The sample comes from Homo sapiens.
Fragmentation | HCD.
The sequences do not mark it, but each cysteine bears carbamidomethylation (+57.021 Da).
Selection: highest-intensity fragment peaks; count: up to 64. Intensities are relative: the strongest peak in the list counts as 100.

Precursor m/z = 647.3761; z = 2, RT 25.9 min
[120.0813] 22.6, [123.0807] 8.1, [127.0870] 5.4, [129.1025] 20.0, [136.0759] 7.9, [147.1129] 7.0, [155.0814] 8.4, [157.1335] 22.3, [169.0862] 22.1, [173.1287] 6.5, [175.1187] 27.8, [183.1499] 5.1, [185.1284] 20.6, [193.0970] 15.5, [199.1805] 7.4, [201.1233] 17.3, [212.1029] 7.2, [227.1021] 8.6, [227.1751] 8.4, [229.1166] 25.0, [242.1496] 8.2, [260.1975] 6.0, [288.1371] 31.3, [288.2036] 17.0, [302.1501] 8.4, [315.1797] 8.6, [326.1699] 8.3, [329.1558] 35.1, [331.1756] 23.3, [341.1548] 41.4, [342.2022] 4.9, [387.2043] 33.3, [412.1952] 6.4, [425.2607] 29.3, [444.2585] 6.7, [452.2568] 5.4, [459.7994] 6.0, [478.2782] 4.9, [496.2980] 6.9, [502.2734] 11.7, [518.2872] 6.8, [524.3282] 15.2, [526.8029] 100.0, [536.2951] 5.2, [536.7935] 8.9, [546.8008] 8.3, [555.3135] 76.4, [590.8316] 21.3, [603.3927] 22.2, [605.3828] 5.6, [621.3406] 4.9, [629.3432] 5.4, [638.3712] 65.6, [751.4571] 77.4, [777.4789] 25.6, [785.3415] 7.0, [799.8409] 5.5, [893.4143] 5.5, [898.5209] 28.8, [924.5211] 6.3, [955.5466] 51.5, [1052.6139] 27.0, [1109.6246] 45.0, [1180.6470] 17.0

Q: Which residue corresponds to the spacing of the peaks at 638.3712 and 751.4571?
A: The match is leucine or isoleucine (L/I): gap 113.0859, residue mass 113.0841.

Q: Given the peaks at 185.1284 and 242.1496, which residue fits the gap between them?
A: The gap comes to 57.0212. The residue that fits is glycine (G), residue mass 57.0215.

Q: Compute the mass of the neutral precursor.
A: Computed: 1292.738 Da. Method: (m/z − 1.00728) × 2.

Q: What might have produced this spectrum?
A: IAGPGFINVHLR
Est. probability: 0.99

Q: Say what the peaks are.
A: 120.0813 (immonium F); 127.0870 (int(GP-28)); 155.0814 (int(GP)); 157.1335 (a_2); 175.1187 (y_1); 185.1284 (b_2); 212.1029 (int(GPG)); 242.1496 (b_3); 288.2036 (y_2); 302.1501 (int(PGF)); 425.2607 (y_3); 478.2782 (y_8(2+)); 518.2872 (y_9-17(2+)); 524.3282 (y_4); 526.8029 (y_9(2+)); 546.8008 (y_10-17(2+)); 555.3135 (y_10(2+)); 590.8316 (y_11(2+)); 621.3406 (y_5-17); 638.3712 (y_5); 751.4571 (y_6); 898.5209 (y_7); 955.5466 (y_8); 1109.6246 (y_10); 1180.6470 (y_11)

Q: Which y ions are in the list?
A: y1, y2, y3, y4, y5, y6, y7, y8, y9, y10 and y11.

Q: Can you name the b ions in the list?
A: b2 and b3.

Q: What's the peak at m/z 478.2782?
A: m/z 478.2782 is due to y_8(2+), that is, the last 8 residues (GFINVHLR), charge 2+.

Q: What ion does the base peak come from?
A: Identity of m/z 526.8029: y_9(2+) - the last 9 residues (PGFINVHLR), charge 2+.